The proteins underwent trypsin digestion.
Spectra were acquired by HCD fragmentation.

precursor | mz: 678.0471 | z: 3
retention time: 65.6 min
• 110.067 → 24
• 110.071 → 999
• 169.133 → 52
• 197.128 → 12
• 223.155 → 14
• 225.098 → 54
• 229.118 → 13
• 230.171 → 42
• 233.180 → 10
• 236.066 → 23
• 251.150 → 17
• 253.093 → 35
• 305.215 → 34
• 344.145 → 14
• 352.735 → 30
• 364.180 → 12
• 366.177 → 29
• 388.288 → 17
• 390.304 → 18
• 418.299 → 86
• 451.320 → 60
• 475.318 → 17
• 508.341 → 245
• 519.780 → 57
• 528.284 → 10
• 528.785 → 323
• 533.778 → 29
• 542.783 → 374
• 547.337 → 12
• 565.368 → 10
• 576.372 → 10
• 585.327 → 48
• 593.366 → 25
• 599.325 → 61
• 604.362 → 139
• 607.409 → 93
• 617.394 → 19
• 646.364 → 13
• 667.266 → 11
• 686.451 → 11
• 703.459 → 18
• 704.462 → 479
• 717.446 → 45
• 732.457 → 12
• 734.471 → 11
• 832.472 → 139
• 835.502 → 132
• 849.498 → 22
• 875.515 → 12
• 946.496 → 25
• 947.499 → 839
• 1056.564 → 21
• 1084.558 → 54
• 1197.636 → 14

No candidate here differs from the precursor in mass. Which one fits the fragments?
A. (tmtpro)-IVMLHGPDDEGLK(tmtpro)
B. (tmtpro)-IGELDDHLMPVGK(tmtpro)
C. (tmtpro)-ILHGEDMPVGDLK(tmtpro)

B, namely (tmtpro)-IGELDDHLMPVGK(tmtpro). The counts of b and y ions that match are 2 for A, 16 for B and 4 for C.

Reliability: 90%
Peak labels: 451.32 [y1+], 508.34 [y2+], 607.41 [y3+], 704.46 [y4+], 352.74 [y4++], 835.50 [y5+], 418.30 [b1+], 475.32 [b2+], 604.36 [b3+], 717.45 [b4+], 832.47 [b5+], 947.50 [b6+], 1084.56 [b7+], 542.78 [b7++], 1197.64 [b8+], 599.33 [b8++], 686.45 [y4-H2O+], 533.78 [b7-H2O++], 390.30 [a1+], 576.37 [a3+], 1056.56 [a7+], 169.13 [int. PV-CO], 197.13 [int. PV], 223.16 [int. HL-CO], 225.10 [int. DH-CO], 229.12 [int. LD], 251.15 [int. HL], 253.09 [int. DH], 344.15 [int. LDD], 366.18 [int. DHL], 110.07 [Imm-H], 305.22 [tag ion]